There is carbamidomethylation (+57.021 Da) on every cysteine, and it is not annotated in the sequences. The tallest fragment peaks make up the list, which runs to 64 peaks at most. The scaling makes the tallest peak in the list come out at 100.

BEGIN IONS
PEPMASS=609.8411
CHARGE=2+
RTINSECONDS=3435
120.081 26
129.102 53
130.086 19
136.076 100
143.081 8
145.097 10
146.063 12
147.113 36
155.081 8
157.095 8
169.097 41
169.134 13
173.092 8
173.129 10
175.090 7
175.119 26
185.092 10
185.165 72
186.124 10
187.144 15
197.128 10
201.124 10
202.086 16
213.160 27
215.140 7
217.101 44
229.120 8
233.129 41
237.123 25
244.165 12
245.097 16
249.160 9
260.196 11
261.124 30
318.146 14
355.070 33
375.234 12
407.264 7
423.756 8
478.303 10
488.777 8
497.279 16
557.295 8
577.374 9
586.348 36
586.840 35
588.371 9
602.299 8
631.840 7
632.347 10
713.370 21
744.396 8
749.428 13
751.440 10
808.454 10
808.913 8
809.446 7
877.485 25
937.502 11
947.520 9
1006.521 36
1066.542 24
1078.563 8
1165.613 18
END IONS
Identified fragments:
| m/z | ion |
|---|---|
| 147.113 | y1 +K |
| 260.196 | y2 +I |
| 407.264 | y3 +F |
| 478.303 | y4 +A |
| 577.374 | y5 +V |
| 749.428 | y7 +GD |
| 877.485 | y9 +GA |
| 1006.521 | y10 +E |
| 213.160 | b2 +LV |
| 129.102 | y1-18 |
| 130.086 | y1-17 |
| 185.165 | a2 |
| 120.081 | imm. F |
Interpretation: LVEGAGDVAFIK, 99%
Modifications: none; Formula: C56H91N13O17; Precursor mass error: +1.7 ppm; Bond coverage: 8 of 11; Observed mass: 1217.668 Da; Specificity: one end was not made by the enzyme

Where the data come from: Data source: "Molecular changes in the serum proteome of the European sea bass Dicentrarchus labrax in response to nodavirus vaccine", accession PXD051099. The sample was sourced from Dicentrarchus labrax. Digestion enzyme: trypsin. Instrument used: Orbitrap Exploris 480.